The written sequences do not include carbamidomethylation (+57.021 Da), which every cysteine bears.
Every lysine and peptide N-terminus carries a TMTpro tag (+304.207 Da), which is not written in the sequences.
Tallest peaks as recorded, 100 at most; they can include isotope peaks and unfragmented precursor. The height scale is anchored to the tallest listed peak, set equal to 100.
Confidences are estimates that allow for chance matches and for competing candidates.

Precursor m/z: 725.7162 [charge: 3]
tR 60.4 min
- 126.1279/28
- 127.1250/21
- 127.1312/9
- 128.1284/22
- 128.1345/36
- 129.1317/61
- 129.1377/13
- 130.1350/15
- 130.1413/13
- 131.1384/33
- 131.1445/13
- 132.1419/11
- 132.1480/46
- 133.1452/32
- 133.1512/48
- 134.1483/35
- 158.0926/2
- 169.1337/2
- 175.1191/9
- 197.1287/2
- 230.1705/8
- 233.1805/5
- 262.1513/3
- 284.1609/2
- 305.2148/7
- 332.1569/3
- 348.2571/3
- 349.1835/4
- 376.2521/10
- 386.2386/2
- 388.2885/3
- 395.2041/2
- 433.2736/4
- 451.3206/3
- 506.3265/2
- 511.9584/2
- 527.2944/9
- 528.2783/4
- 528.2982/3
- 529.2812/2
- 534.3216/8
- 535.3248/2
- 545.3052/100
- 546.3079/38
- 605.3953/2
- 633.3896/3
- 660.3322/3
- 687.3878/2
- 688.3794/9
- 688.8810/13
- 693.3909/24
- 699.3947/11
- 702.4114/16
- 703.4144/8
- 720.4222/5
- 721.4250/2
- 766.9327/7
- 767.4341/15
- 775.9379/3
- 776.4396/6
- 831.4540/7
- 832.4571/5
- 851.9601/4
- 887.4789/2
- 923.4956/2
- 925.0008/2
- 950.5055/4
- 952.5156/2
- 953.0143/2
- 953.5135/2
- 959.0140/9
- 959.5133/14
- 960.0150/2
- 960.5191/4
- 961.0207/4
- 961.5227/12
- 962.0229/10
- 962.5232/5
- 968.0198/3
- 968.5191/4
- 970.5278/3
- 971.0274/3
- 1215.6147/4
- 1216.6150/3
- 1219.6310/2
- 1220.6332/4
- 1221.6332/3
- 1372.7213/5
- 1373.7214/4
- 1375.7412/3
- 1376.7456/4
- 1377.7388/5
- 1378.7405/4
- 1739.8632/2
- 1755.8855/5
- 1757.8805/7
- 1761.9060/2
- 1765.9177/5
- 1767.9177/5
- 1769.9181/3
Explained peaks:
126.1279: reporter
127.1250: reporter
127.1312: reporter
128.1284: reporter
128.1345: reporter
129.1317: reporter
129.1377: reporter
130.1350: reporter
130.1413: reporter
131.1384: reporter
131.1445: reporter
132.1419: reporter
132.1480: reporter
133.1452: reporter
133.1512: reporter
134.1483: reporter
158.0926: y1-NH3
169.1337: int. PV-CO
175.1191: y1
197.1287: int. PV
262.1513: y2
284.1609: int. PVS
305.2148: tag ion
332.1569: y3-NH3
348.2571: a1
349.1835: y3
376.2521: b1
433.2736: b2
506.3265: a3
527.2944: y5-H2O
528.2783: y5-NH3
528.2982: y5-H2O iso1
529.2812: y5-NH3 iso1
534.3216: b3
535.3248: b3 iso1
545.3052: y5
546.3079: y5 iso1
605.3953: a4
633.3896: b4
660.3322: y6
688.3794: y10++
688.8810: y10++ iso1
702.4114: b5-H3PO4
703.4144: b5-H3PO4 iso1
766.9327: b10-H3PO4++
831.4540: int. PGKED
832.4571: int. PGKED iso1
1375.7412: y10
1376.7456: y10 iso1
1377.7388: y10 iso2
1378.7405: y10 iso3
Candidate: AGTVS(+79.97)PGKEDPVSSR
Probability correct: 0.99
Modified residues: phosphorylation on S5
Matched intensity: 76%
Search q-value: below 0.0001
Species: Homo sapiens

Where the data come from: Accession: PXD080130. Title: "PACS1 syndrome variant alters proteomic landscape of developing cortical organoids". The sample is from Homo sapiens. The sample: material: cortical organoids. Peptides were produced with trypsin as the protease. The measurements used Orbitrap Fusion Lumos as the mass spectrometer and HCD for fragmentation.